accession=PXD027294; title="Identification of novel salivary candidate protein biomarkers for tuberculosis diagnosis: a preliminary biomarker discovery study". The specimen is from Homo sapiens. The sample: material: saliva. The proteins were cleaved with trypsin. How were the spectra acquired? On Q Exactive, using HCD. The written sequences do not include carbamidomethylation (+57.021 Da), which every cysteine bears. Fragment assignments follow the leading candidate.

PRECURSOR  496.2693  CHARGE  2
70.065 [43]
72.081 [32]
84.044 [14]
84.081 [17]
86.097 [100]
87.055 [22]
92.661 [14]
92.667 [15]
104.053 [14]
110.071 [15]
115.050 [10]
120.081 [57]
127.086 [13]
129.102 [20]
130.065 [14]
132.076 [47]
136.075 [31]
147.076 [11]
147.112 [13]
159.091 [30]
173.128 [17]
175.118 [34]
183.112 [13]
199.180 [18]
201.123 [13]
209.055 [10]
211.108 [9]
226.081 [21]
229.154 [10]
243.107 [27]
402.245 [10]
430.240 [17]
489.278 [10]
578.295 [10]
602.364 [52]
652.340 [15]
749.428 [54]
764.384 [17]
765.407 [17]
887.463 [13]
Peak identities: y1 +R (175.118), y3 +NL (402.245), y5 +SL (602.364), y6 +F (749.428), b2 +NQ (243.107), y7-H2O++ (430.240), b2-NH3 (226.081), a1 (87.055), int SL-CO (173.128), int SL-H2O (183.112), int SL (201.123), immonium Q-NH3 (84.044), immonium L/I (86.097), immonium F (120.081)
Rank 1: NQFSLNLR, probability 99%
Modified residues: none
Monoisotopic mass: 990.5247 Da
Mass error: -0.6 ppm
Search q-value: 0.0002
Source protein: Immunoglobulin delta heavy chain (P0DOX3)
Order taken from the database: N1-Q2, S4-L5, N6-L7